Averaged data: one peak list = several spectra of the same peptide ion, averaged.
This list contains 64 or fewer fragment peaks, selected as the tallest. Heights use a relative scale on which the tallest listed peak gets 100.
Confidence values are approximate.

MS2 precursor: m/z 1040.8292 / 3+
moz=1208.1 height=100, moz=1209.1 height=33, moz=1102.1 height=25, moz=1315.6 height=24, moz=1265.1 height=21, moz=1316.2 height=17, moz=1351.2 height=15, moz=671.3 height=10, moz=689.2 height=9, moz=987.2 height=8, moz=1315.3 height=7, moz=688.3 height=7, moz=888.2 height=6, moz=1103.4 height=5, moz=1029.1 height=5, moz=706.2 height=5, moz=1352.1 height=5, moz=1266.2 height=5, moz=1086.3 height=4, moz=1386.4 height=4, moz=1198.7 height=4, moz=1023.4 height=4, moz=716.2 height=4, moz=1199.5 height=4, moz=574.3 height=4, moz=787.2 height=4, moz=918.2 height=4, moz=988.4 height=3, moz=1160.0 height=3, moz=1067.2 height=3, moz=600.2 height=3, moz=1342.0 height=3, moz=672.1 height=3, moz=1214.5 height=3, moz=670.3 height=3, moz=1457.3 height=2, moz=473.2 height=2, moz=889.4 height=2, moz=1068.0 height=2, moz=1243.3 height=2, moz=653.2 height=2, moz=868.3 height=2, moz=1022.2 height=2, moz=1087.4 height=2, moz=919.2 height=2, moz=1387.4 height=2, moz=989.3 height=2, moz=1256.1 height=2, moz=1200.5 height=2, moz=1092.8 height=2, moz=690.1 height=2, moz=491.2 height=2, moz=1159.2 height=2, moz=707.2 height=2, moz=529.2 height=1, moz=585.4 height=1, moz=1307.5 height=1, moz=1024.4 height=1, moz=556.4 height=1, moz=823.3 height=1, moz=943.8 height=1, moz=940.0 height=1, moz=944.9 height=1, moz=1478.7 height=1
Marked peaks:
m/z 1208.1: y22^2
m/z 1102.1: y20^2
m/z 1315.6: y12 or y24^2
m/z 1265.1: y23^2
m/z 1351.2: y25^2
m/z 689.2: b8-NH3
m/z 987.2: y9
m/z 888.2: y8
m/z 706.2: b8
m/z 1086.3: y10
m/z 716.2: y6
m/z 787.2: y7
m/z 918.2: b10
m/z 1067.2: b21^2
m/z 1342.0: y25-H2O^2
m/z 1214.5: y11
m/z 1243.3: b13
m/z 1087.4: y10 isotope
m/z 919.2: b10 isotope
m/z 690.1: b8-NH3 isotope
m/z 707.2: b8 isotope
Top hit: YGAGAATNPDPEVFSWAATQVVTAMEATHK
Conf.: firm
PTMs: none
Theoretical neutral mass: 3119.4658 Da
Backbone bonds with an ion: 11 of 29
Source protein: Xylose isomerase (xylA, P00944)
Location: 150-179
Residues whose order the peaks leave open: Y1-A5, A6-T7, P9-D10, P11-V13, F14-T19, M25-K30

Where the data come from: The sample derives from Escherichia coli. MS2 fragmentation method: CID. Fragment masses are of low resolution, good to about 0.5 m/z.